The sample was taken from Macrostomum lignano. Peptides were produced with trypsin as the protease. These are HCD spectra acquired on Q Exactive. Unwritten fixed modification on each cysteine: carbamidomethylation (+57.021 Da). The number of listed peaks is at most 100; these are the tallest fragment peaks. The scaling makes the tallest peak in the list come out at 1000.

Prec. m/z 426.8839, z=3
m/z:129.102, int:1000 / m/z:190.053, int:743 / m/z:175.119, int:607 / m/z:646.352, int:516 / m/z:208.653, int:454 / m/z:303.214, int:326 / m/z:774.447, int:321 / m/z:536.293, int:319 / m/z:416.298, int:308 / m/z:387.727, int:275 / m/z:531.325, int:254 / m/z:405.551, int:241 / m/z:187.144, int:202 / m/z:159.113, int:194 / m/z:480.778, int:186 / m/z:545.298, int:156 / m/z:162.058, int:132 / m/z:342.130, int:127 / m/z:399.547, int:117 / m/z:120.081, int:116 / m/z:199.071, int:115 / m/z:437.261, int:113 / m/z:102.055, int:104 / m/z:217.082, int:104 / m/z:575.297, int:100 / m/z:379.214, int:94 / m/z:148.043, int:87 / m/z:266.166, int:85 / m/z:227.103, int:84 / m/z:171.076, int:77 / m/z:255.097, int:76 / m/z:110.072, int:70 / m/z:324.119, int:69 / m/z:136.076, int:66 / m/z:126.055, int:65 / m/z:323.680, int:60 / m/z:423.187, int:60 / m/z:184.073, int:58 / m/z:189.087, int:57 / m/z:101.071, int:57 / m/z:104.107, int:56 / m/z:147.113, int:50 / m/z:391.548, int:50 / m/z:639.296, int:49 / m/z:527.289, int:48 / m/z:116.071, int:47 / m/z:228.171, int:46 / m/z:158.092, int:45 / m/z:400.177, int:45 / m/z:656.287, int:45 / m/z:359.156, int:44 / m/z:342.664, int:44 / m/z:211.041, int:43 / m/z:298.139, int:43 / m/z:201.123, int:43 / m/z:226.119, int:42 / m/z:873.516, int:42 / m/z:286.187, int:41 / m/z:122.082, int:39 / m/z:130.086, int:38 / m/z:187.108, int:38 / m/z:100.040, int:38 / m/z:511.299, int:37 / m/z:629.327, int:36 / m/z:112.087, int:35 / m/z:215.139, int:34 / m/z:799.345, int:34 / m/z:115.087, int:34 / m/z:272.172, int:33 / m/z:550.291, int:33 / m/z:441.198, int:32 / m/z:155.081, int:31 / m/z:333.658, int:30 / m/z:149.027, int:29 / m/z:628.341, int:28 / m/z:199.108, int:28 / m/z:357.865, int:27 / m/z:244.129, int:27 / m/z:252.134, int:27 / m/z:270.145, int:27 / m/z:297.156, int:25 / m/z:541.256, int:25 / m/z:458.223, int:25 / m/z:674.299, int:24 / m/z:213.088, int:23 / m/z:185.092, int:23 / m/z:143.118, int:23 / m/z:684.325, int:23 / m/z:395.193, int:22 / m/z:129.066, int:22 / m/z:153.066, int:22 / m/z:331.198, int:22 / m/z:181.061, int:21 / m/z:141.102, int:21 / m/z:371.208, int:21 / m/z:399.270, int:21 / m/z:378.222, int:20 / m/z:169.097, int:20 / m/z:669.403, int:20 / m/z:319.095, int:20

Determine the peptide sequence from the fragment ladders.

The 3+ precursor ion, m/z 426.8839, has neutral mass 1277.630 Da.

The y ions, taken from the C-terminus, build up from water plus a proton (19.018):
y1 175.119: +156.101 = R
y2 303.214: +128.095 = K
y3 416.298: +113.084 = L/I
y4 531.325: +115.027 = D
y5 646.352: +115.027 = D
y6 774.447: +128.095 = K
y7 873.516: +99.069 = V
Subtracting the last y ion from MH+: 405.12 = a stretch that the mass alone does not identify

b series, read from the N-terminus, starting from a proton (1.007):
b1 190.053: +189.046 = M(+15.99) with the terminal +42.01
b2 319.095: +129.042 = E

b 319.095 plus y 873.516 differs from the neutral mass plus two protons by 87.03 = S

The sequence assigned to this spectrum is (ac)-M(ox)ESVKDDLKR, and its computed mass is 1277.629 Da. The masses do not tell L from I, so that choice is not read from the ladders.

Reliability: almost certain
Identified fragments: {"E immonium": 102.055, "R-NH3 immonium": 112.087, "y1-NH3+": 158.092, "SV-CO internal": 159.113, "a1+": 162.058, "SV-H2O internal": 169.097, "y1+": 175.119, "SV internal": 187.108, "ES-CO internal": 189.087, "b1+": 190.053, "ES-H2O internal": 199.071, "y3++": 208.653, "ES internal": 217.082, "VK internal": 228.171, "KD internal": 244.129, "b2-CH4SO+": 255.097, "y4++": 266.166, "y2-NH3+": 286.187, "y2+": 303.214, "b2+": 319.095, "y5++": 323.680, "b3-CH4SO+": 342.130, "KDD internal": 359.156, "y6-NH3++": 379.214, "y6++": 387.727, "y3-NH3+": 399.270, "precursor-CH4SO+++": 405.551, "y3+": 416.298, "y7++": 437.261, "b4-CH4SO+": 441.198, "VKDD internal": 458.223, "y8++": 480.778, "y4+": 531.325, "y9-H2O++": 536.293, "y9++": 545.298, "y5-H2O+": 628.341, "y5-NH3+": 629.327, "y5+": 646.352, "b6-CH4SO+": 684.325, "y6+": 774.447, "b7-CH4SO+": 799.345, "y7+": 873.516}